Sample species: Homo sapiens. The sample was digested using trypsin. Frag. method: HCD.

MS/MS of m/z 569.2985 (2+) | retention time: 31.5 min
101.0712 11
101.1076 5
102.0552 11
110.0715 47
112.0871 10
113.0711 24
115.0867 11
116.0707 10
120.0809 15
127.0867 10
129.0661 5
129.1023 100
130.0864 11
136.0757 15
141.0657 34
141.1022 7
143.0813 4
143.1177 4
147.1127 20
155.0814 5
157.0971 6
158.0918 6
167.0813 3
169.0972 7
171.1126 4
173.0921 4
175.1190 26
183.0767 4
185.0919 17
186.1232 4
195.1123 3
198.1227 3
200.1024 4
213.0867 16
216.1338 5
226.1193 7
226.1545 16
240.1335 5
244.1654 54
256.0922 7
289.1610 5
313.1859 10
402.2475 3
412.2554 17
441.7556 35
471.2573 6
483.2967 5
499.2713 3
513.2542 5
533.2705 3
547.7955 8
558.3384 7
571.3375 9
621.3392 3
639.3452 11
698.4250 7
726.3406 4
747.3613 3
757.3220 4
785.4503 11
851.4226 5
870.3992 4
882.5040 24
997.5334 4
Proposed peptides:
* [+43.0058]-PDPSKSAPAPK: confident, 99%
Elemental formula: C49H80N14O17; Monoisotopic mass: 1136.5826 Da; Precursor mass error: -0.1 ppm; Intensity explained: 53%; Source protein: Histone H2B type 3-B (H2BC26, Q8N257); Protein positions: 2-12; Taxon: Homo sapiens; Neutral mass: 1136.582 Da
Fragment ions: 129.10 is y1-H2O, 244.17 is y2, 441.76 is y9^2, 141.07 is b1, 113.07 is a1, 882.50 is y9, 147.11 is y1, 412.26 is y4, 226.15 is y2-H2O, 785.45 is y8, 130.09 is y1-NH3, 313.19 is PSK internal, 698.43 is y7, 256.09 is b2, 471.26 is PSKSA internal, 101.11 is imm(K), 483.30 is y5, 240.13 is APA internal, 726.34 is b7, 997.53 is y10, 499.27 is y10^2